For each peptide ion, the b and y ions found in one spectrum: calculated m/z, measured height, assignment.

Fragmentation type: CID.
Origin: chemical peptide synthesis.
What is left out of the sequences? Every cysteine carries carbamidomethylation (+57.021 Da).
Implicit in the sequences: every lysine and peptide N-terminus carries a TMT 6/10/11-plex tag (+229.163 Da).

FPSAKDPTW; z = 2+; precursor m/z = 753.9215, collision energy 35
377.239, 14 (b1)
403.198, 2 (y3)
495.313, 3 (b5^2)
517.279, 2 (y7^2)
552.826, 100 (b6^2)
565.806, 4 (y8^2)
632.361, 1 (b4)
651.877, 5 (b8^2)
875.482, 3 (y5)
946.520, 2 (y6)
1104.645, 5 (b6)
1130.604, 23 (y8)

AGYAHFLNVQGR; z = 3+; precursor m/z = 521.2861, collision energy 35
230.137, 2 (y4^2)
232.140, 2 (y2)
343.701, 3 (y6^2)
358.229, 2 (b2)
360.199, 7 (y3)
365.198, 100 (b5^2)
417.235, 5 (y7^2)
438.732, 46 (b6^2)
459.267, 10 (y4)
485.764, 15 (y8^2)
495.274, 28 (b7^2)
552.295, 14 (b8^2)
573.310, 36 (y5)
592.329, 48 (b4)
601.830, 11 (b9^2)
665.859, 6 (b10^2)
686.394, 48 (y6)
694.370, 3 (b11^2)
729.388, 12 (b5)
833.463, 32 (y7)

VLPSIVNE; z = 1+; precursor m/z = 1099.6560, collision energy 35
329.239, 18 (b1)
442.323, 74 (b2)
474.256, 1 (y4)
539.375, 3 (b3)
626.407, 30 (b4)
658.341, 39 (y6)
739.492, 89 (b5)
771.425, 47 (y7)
838.560, 100 (b6)
952.603, 57 (b7)

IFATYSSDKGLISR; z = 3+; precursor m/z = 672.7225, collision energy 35
244.663, 2 (y4^2)
262.151, 2 (y2)
273.174, 1 (y5^2)
343.254, 15 (b1)
375.235, 3 (y3)
451.803, 100 (y6^2)
488.319, 2 (y4)
490.323, 8 (b2)
509.316, 4 (y7^2)
545.341, 4 (y5)
552.832, 5 (y8^2)
561.360, 10 (b3)
596.348, 5 (y9^2)
662.407, 14 (b4)
728.404, 12 (y11^2)
736.414, 9 (b9^2)
763.922, 17 (y12^2)
764.924, 21 (b10^2)
821.466, 16 (b11^2)
825.471, 5 (b5)
837.457, 37 (y13^2)
878.008, 12 (b12^2)
902.598, 6 (y6)
912.503, 8 (b6)
921.524, 30 (b13^2)
999.535, 2 (b7)
1017.625, 2 (y7)
1104.657, 1 (y8)
1114.562, 36 (b8)
1191.689, 2 (y9)

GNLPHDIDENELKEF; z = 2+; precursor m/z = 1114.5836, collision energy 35
401.235, 20 (b2)
488.774, 1 (b7^2)
514.319, 35 (b3)
610.809, 2 (b9^2)
611.371, 2 (b4)
652.387, 12 (y3)
732.352, 1 (b11^2)
740.872, 1 (y10^2)
748.430, 11 (b5)
765.471, 19 (y4)
788.894, 4 (b12^2)
809.402, 4 (y11^2)
857.928, 8 (y12^2)
863.457, 100 (b6)
894.513, 9 (y5)
914.470, 4 (y13^2)
967.523, 56 (b13^2)
976.541, 20 (b7)
1008.556, 25 (y6)
1032.044, 86 (b14^2)
1091.568, 61 (b8)
1137.599, 46 (y7)
1220.611, 9 (b9)
1252.626, 26 (y8)
1334.654, 5 (b10)
1365.710, 69 (y9)
1463.696, 11 (b11)
1480.737, 12 (y10)
1576.781, 7 (b12)
1617.796, 5 (y11)
1714.849, 59 (y12)
1827.933, 2 (y13)

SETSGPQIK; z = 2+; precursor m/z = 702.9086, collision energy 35
317.202, 15 (b1)
376.276, 100 (y1)
386.250, 2 (y5^2)
429.766, 1 (y6^2)
446.245, 57 (b2)
480.290, 3 (y7^2)
489.360, 36 (y2)
544.811, 1 (y8^2)
547.292, 41 (b3)
617.418, 11 (y3)
634.325, 49 (b4)
691.346, 48 (b5)
714.471, 59 (y4)
771.493, 74 (y5)
788.399, 3 (b6)
858.525, 61 (y6)
916.457, 60 (b7)
959.572, 91 (y7)
1029.541, 71 (b8)
1088.615, 24 (y8)

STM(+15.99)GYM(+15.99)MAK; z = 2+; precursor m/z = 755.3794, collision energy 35
317.202, 10 (b1)
376.276, 35 (y1)
418.250, 10 (b2)
447.313, 19 (y2)
473.240, 3 (y6^2)
546.758, 1 (y7^2)
565.285, 13 (b3)
578.353, 18 (y3)
597.282, 4 (y8^2)
622.307, 7 (b4)
725.389, 100 (y4)
785.370, 12 (b5)
888.452, 8 (y5)
932.406, 7 (b6)
945.474, 17 (y6)
1063.446, 7 (b7)
1092.509, 5 (y7)
1134.483, 21 (b8)
1193.557, 9 (y8)

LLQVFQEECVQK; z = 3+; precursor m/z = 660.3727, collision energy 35
188.642, 1 (y1^2)
252.671, 3 (y2^2)
302.205, 4 (y3^2)
343.254, 17 (b1)
376.276, 100 (y1)
382.220, 8 (y4^2)
446.742, 9 (y5^2)
456.338, 15 (b2)
504.334, 92 (y2)
511.263, 15 (y6^2)
575.292, 24 (y7^2)
584.397, 12 (b3)
603.403, 53 (y3)
648.826, 28 (y8^2)
683.465, 21 (b4)
698.361, 4 (y9^2)
762.390, 8 (y10^2)
763.433, 19 (y4)
818.932, 21 (y11^2)
830.534, 24 (b5)
892.476, 7 (y5)
958.592, 25 (b6)
1021.519, 7 (y6)
1087.635, 7 (b7)
1149.577, 1 (y7)
1216.677, 7 (b8)
1376.708, 4 (b9)
1475.777, 3 (b10)